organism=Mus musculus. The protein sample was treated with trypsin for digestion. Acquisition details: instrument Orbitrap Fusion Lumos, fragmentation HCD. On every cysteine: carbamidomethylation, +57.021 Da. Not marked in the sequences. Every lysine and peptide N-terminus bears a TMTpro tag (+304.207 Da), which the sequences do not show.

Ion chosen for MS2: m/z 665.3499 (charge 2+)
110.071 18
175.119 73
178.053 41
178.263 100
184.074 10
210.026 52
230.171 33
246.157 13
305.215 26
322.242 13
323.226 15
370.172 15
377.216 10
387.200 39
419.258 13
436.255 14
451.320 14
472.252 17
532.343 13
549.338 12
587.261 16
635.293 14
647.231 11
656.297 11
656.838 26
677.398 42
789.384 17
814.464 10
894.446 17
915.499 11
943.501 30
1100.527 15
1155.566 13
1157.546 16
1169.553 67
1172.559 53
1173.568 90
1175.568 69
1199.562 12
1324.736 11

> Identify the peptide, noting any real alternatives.
MLQHEPDR
Probability correct: 98%

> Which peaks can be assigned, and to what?
- 175.119: y1
- 677.398: b3
- 387.200: y3
- 943.501: b5
- 656.838: p-NH3 2+
- 305.215: whole tag
- 110.071: imm(H)
- 894.446: y7
- 472.252: b5 2+
- 370.172: y3-NH3
- 635.293: y5-H2O
- 436.255: b1
- 1155.566: b7
- 549.338: b2
- 915.499: a5
- 814.464: b4

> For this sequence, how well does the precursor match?
Theory gives m/z 665.3489; the error is then +1.6 ppm.

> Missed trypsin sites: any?
Zero.

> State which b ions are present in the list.
b1, b2, b3, b4, b5 and b7.